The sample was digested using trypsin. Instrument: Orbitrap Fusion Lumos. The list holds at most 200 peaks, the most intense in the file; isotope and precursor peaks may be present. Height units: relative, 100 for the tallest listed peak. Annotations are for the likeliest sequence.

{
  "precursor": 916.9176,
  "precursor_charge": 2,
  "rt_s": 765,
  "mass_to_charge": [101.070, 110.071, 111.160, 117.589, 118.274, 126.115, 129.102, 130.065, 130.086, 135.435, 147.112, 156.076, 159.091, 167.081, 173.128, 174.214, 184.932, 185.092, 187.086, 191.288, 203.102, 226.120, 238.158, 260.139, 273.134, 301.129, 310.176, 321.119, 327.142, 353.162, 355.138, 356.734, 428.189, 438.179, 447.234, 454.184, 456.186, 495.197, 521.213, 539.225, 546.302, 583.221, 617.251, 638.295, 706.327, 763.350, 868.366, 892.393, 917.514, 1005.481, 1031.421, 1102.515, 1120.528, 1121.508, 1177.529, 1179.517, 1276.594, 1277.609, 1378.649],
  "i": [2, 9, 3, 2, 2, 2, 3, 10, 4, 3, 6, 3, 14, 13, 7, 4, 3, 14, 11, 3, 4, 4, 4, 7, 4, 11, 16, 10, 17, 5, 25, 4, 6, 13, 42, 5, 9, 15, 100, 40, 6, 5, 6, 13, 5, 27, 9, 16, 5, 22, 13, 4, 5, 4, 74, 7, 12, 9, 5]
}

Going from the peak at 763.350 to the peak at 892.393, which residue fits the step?
The distance between the peaks is 129.043, which fits the residue mass of glutamate (E), 129.043.

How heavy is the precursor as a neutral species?
1831.821 Da, from (m/z − 1.00728) × 2.

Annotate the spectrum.
147.112 y1, 310.176 y2, 447.234 y3, 546.302 y4, 706.327 y5, 763.350 y6, 892.393 y7, 1005.481 y8, 1177.529 y10, 1276.594 y11, 355.138 b3, 456.186 b4, 129.102 y1-H2O, 130.086 y1-NH3, 438.179 b4-H2O, 539.225 b5-H2O, 638.295 b6-H2O, 327.142 a3, 428.189 a4, 185.092 TT-H2O internal, 203.102 TT internal, 273.134 HY-CO internal, 301.129 HY internal, 454.184 GC(cam)VH internal, 101.070 imm(Q), 110.071 imm(H), 159.091 imm(W)

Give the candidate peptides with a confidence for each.
#1 (pyro)-QGWTTVGDLEGC(cam)VHYK (confident, 99%)

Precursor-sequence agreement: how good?
m/z (calc) = 916.9172; error = +0.4 ppm.